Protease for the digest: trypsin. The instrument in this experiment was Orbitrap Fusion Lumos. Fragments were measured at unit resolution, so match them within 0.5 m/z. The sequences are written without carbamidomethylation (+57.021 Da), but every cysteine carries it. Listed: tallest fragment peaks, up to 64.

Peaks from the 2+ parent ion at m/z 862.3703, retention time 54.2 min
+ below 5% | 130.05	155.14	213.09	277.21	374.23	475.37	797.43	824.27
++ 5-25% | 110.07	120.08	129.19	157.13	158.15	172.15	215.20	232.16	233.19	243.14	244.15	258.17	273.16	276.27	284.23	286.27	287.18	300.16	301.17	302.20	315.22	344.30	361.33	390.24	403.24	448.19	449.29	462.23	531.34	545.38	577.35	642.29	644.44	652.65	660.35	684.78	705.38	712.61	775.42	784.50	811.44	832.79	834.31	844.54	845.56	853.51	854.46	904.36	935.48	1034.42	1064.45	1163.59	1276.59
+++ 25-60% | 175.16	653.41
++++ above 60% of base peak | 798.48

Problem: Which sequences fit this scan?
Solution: (ac)-NFDNMREDEGLADR (confidence 85%)

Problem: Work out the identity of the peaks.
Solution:
120.08 → imm. F
129.19 → a1
157.13 → b1
175.16 → y1
273.16 → y2-17
276.27 → a2
286.27 → b2-18
361.33 → y3
531.34 → y5
642.29 → y6-18
653.41 → y11^2+
660.35 → y6
784.50 → y13^2+
853.51 → p-18^2+
904.36 → y8
1064.45 → b8

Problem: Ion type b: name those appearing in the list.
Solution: b1 and b8.

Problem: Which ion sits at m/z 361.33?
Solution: m/z 361.33 is identified as y3, representing the last 3 residues (ADR), charge 1+.

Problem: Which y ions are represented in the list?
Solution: y1, y3, y5, y6, y8, y11 and y13.